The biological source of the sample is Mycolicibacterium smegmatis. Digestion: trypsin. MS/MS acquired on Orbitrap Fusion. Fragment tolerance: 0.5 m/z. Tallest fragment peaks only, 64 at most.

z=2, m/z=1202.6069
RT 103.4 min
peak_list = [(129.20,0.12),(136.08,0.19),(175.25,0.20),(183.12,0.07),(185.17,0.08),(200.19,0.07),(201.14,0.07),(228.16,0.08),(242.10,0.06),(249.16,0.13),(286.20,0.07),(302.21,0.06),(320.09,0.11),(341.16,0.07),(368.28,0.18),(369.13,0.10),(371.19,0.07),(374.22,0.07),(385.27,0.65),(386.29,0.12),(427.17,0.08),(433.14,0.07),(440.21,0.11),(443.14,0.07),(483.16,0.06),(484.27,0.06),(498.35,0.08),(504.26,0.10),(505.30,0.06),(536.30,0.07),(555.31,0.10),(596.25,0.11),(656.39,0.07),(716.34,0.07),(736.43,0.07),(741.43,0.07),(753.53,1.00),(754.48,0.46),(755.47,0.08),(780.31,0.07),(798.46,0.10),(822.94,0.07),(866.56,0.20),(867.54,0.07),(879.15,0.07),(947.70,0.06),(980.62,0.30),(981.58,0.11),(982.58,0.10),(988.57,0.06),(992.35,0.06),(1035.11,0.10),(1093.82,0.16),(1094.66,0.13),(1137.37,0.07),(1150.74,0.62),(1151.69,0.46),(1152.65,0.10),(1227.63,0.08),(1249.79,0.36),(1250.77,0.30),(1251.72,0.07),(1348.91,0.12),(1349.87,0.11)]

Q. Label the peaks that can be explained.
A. 175.25 (y1 +R), 385.27 (y3 +PL), 498.35 (y4 +I), 555.31 (y5 +G), 656.39 (y6 +T), 753.53 (y7 +P), 866.56 (y8 +I), 980.62 (y9 +N), 1093.82 (y10 +L), 1150.74 (y11 +G), 1249.79 (y12 +V), 1348.91 (y13 +V), 596.25 (b5), 798.46 (b7 +SD), 368.28 (y3-NH3), 736.43 (y7-NH3), 374.22 (b3-H2O), 780.31 (b7-H2O), 1137.37 (b10-H2O), 249.16 (a2), 386.29 (y3 M+1), 754.48 (y7 M+1), 867.54 (y8 M+1), 981.58 (y9 M+1), 1094.66 (y10 M+1), 1151.69 (y11 M+1), 1250.77 (y12 M+1), 1349.87 (y13 M+1)

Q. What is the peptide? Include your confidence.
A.
- YLDGM(ox)SDEEVVGLNIPTGIPLR (firm)

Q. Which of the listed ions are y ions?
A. y1, y3, y4, y5, y6, y7, y8, y9, y10, y11, y12 and y13.

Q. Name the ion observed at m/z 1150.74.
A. mz=1150.74; ion=y11; description=the last 11 residues (GLNIPTGIPLR), charge 1+

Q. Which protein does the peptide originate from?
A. 2,3-bisphosphoglycerate-dependent phosphoglycerate mutase (gpmA, A0QR00), residues 190 to 211.

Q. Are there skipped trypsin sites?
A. Zero missed sites.